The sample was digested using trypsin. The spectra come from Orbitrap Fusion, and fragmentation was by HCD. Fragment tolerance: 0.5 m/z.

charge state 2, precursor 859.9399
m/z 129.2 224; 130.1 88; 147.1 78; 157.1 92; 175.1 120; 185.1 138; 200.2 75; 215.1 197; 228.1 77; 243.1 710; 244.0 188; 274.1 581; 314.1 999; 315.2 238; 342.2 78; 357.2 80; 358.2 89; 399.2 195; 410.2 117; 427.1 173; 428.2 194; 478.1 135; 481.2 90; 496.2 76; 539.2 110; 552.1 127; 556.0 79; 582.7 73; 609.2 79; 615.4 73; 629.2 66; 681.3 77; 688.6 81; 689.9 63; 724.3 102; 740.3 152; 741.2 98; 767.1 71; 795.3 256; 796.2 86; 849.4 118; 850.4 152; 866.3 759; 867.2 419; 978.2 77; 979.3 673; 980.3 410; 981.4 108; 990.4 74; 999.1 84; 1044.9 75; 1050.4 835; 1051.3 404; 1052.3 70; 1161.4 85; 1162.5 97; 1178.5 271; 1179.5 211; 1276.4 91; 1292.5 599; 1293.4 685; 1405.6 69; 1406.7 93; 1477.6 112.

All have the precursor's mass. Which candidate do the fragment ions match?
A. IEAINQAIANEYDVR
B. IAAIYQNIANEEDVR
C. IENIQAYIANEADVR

A (IEAINQAIANEYDVR). Tally of matched b and y ions: 15 for A, 3 for B and 5 for C.

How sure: 0.99
Matched peaks: 314.1 b3; 1050.4 y9; 866.3 y7; 243.1 b2; 979.3 y8; 1292.5 y11; 274.1 y2; 867.2 y7 iso1; 980.3 y8 iso1; 1051.3 y9 iso1; 1178.5 y10; 795.3 y6; 1179.5 y10 iso1; 215.1 a2; 399.2 a4; 427.1 b4; 740.3 b7; 552.1 y4; 175.1 y1; 157.1 y1-H2O; 481.2 y8-H2O++; 796.2 y6 iso1; 1161.4 y10-NH3; 681.3 y5; 1405.6 y12